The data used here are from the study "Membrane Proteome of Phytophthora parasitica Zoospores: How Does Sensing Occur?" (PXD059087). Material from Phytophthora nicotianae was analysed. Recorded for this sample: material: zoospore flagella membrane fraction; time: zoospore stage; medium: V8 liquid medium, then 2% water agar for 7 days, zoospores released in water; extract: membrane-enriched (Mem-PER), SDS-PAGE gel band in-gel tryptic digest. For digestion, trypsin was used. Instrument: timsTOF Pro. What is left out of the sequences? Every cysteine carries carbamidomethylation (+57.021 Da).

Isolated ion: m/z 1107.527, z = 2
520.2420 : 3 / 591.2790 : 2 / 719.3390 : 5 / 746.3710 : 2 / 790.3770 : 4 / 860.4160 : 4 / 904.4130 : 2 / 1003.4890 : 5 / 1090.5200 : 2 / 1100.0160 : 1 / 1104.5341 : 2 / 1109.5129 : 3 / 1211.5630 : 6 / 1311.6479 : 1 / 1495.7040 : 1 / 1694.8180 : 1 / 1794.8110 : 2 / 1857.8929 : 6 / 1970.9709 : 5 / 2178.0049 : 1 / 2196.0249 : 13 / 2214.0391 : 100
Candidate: DQIYAQANVTSYNEDDLVR 0.99
Calculated monoisotopic mass: 2213.0237 Da | Matched intensity: 86% | Cleavages seen: 11 of 18 | Measured neutral mass: 2213.039 Da | Specificity: one end was not made by the enzyme | Residues whose order the peaks leave open: D1-Q2, S11-Y12, E14-R19
Explained peaks:
520.2420,b4
591.2790,b5
719.3390,b6
746.3710,y6
790.3770,b7
860.4160,y7
904.4130,b8
1003.4890,b9
1104.5341,b10
1211.5630,y10
1495.7040,y13
1694.8180,y15
1857.8929,y16
1970.9709,y17
2214.0391,precursor